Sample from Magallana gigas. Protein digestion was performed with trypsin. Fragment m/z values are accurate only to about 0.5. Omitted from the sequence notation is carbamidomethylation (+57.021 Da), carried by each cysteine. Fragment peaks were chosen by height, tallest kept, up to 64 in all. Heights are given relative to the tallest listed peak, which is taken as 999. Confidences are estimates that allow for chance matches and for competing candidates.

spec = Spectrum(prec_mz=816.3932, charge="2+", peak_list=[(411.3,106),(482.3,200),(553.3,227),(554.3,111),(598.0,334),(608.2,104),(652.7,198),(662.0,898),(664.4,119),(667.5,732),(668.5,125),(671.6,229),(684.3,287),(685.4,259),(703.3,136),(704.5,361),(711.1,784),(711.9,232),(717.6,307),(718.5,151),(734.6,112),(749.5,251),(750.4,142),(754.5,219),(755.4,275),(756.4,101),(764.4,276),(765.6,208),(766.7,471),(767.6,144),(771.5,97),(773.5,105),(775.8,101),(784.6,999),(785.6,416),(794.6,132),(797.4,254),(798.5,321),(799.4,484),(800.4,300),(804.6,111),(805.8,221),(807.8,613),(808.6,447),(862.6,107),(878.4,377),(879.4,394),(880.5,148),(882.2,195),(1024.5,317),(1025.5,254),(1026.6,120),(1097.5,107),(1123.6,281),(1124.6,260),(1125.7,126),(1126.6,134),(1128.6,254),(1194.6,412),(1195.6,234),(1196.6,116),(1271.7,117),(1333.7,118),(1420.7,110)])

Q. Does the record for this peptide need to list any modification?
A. The answer is yes: oxidation on M4.

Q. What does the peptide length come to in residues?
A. 14 residues.

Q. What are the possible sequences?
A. TPYM[Oxidation]VNLLMAGYDK, secure, 99%

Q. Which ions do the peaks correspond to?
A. [(807.8, "precursor-H2O 2+"), (1024.5, "y9"), (717.6, "y12 2+"), (684.3, "y6"), (1123.6, "y10"), (1025.5, "y9 isotope"), (797.4, "y7"), (553.3, "y5"), (482.3, "y4"), (554.3, "y5 isotope"), (608.2, "b5")]

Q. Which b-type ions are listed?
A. b5.

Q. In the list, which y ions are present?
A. y4, y5, y6, y7, y9, y10 and y12.

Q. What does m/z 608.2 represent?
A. What appears at m/z 608.2 is b5, namely the first 5 residues (TPYMV), charge 1+.